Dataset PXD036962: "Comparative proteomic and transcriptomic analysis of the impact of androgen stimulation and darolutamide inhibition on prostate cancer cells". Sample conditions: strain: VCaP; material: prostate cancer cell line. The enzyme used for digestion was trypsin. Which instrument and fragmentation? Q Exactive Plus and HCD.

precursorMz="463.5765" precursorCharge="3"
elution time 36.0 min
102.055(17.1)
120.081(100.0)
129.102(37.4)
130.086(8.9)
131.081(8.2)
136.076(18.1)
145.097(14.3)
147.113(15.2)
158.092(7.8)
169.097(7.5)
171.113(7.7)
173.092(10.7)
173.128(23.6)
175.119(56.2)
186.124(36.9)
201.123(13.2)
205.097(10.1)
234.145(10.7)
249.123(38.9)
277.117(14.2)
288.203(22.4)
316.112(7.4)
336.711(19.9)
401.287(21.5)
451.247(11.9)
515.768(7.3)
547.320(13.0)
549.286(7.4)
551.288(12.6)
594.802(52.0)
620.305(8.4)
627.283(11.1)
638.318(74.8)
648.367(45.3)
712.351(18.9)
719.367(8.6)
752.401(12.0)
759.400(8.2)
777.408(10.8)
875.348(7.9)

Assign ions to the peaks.
175.119 is y1 +R | 288.203 is y2 +L | 401.287 is y3 +I | 336.711 is y5 2+ +RD | 451.247 is y7 2+ +ND | 515.768 is y8 2+ +E | 551.288 is y9 2+ +A | 594.802 is y10 2+ +S | 638.318 is y11 2+ +S | 201.123 is b2 +LS | 158.092 is y1-NH3 | 173.128 is a2 | 102.055 is imm(E)

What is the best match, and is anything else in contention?
- LSSAENDRDILR (99%)

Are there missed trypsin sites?
1, located after R8.

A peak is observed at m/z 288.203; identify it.
m/z: 288.203 | Ion: y2 | Description: the last 2 residues (LR), charge 1+

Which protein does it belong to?
Thyroid receptor-interacting protein 11 (TRIP11, Q15643), residues 322 to 333.

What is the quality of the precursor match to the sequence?
The mass error is +1.5 ppm, as the calculated m/z is 463.5758.